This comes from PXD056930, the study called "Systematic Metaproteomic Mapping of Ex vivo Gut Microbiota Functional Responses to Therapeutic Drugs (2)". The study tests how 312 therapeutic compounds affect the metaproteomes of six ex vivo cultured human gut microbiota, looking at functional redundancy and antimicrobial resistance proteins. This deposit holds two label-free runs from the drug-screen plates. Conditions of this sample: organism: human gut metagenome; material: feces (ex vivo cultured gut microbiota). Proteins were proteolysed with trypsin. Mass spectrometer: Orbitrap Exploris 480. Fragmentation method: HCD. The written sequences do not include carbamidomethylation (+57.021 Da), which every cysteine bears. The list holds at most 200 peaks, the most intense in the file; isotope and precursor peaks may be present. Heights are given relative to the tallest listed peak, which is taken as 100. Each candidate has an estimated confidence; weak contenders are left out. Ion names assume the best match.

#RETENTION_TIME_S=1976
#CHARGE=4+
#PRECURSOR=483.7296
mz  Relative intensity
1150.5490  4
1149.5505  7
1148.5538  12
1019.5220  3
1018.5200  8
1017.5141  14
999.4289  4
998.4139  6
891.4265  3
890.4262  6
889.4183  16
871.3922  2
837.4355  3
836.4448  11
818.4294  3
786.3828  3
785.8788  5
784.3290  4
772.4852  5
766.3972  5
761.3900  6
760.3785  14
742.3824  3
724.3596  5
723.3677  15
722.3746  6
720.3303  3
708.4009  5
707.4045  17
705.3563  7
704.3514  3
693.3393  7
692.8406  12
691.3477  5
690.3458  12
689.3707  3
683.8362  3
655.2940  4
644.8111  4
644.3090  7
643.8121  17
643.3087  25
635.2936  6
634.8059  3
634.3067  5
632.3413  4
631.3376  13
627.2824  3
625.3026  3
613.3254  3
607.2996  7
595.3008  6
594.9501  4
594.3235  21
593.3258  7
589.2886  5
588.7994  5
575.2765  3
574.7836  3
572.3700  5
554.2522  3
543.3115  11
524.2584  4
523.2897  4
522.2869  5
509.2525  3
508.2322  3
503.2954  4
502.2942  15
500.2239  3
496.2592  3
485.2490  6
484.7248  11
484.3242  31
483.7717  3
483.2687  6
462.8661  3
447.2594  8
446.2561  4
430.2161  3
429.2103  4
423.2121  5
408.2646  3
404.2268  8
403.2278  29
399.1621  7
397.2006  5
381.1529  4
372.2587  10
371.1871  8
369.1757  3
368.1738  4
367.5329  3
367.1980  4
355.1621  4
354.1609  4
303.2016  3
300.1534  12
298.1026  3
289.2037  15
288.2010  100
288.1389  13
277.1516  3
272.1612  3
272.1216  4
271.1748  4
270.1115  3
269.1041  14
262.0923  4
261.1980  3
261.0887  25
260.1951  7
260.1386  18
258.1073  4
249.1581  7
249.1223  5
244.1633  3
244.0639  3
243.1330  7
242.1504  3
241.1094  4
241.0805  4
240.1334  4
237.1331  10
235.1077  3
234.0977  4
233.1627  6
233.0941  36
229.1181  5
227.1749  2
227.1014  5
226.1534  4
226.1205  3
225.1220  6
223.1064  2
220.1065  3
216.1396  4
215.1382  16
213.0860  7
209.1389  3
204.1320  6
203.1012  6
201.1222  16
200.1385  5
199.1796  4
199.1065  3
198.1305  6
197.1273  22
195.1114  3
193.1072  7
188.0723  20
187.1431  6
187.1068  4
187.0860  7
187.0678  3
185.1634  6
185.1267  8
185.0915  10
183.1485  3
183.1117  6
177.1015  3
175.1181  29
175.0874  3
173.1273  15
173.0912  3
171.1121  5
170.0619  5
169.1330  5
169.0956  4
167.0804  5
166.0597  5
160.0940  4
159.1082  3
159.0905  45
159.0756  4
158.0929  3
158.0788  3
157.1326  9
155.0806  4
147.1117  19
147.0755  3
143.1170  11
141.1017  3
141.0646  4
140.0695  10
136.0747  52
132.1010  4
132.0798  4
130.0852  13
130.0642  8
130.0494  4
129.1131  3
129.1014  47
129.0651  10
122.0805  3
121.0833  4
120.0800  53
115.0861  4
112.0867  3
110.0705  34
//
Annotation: [(110.0705, "imm. H"), (112.0867, "imm. R-NH3"), (129.1131, "imm. R"), (158.0929, "y1-NH3"), (159.0905, "imm. W"), (160.0940, "imm. W 13C"), (175.1181, "y1"), (233.0941, "a2"), (234.0977, "a2 13C"), (261.0887, "b2"), (262.0923, "b2 13C"), (271.1748, "y2-NH3"), (288.2010, "y2"), (289.2037, "y2 13C"), (368.1738, "int. VHM"), (397.2006, "int. HMK"), (403.2278, "y3"), (423.2121, "int. WVH"), (429.2103, "y10^3"), (502.2942, "y4"), (503.2954, "y4 13C"), (524.2584, "y12^3"), (554.2522, "int. WVHM"), (574.7836, "y9^2"), (613.3254, "y5-H2O"), (631.3376, "y5"), (632.3413, "y5 13C"), (634.3067, "y10-H2O^2"), (634.8059, "y10-H2O^2 13C"), (643.3087, "y10^2"), (643.8121, "y10^2 13C"), (644.3090, "y10^2 13C2"), (644.8111, "y10^2 13C3"), (683.8362, "y11-H2O^2"), (692.8406, "y11^2"), (693.3393, "y11^2 13C"), (760.3785, "y6"), (785.8788, "y12^2"), (786.3828, "y12^2 13C"), (889.4183, "y7"), (890.4262, "y7 13C"), (891.4265, "y7 13C2"), (1017.5141, "y8"), (1018.5200, "y8 13C"), (1019.5220, "y8 13C2"), (1148.5538, "y9"), (1149.5505, "y9 13C"), (1150.5490, "y9 13C2")]
Best candidate: METWVHMKEEEVDLR
Estimated confidence: near certain, 99%
Other possibilities: none close
Precursor error: -1.3 ppm
Matched intensity: 35%
Cleavages seen: 13 of 14
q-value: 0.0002
Measured neutral mass: 1930.889 Da
Order not shown by the fragments: M1-E2
Apparently also in the isolation window: MELFGSVGK [z=2] - y1 147.1117, y2 204.1320, y3 303.2016, y6 594.3235, y7 707.4045, y8 836.4448